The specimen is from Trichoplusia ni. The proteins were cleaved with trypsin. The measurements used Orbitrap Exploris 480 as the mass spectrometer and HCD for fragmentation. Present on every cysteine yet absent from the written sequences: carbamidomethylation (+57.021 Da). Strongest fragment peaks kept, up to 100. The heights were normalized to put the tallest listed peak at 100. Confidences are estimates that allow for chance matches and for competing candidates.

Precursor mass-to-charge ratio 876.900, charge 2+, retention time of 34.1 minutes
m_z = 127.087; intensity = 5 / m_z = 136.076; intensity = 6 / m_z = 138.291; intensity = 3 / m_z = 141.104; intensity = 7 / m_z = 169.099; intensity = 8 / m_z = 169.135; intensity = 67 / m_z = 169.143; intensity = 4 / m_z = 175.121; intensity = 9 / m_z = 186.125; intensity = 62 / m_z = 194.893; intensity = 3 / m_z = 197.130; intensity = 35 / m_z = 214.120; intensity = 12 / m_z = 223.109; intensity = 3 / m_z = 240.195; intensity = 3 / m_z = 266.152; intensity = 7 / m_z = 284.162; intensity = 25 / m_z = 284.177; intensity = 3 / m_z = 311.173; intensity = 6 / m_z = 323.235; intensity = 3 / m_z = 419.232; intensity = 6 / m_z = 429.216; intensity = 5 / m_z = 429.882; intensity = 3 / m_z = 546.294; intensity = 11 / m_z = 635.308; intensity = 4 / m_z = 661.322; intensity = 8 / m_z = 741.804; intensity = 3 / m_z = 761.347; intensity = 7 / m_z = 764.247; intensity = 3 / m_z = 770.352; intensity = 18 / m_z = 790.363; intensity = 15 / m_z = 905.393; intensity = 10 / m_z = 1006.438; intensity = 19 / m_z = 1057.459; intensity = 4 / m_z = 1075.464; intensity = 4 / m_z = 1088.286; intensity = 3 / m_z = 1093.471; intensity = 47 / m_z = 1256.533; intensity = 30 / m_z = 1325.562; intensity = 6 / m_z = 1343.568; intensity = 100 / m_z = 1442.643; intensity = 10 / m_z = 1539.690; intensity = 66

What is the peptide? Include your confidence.
NVPVSYSTDEDEIER
Certainty: firm

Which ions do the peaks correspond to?
y(1) 175.121; y(4) 546.294; y(5) 661.322; y(6) 790.363; y(7) 905.393; y(8) 1006.438; y(9) 1093.471; y(10) 1256.533; y(11) 1343.568; y(12) 1442.643; y(13) 1539.690; y(13)^2 770.352; b(2) 214.120; b(3) 311.173; y(11)-H2O 1325.562; y(13)-H2O^2 761.347; b(10)-NH3 1075.464; a(2) 186.125; internal-VP-CO 169.135; internal-VP 197.130; internal-PVS-H2O 266.152; internal-PVS 284.162; internal-PVSYST 635.308; imm(Y) 136.076

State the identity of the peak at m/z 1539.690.
What appears at m/z 1539.690 is y(13), namely the last 13 residues (PVSYSTDEDEIER), charge 1+.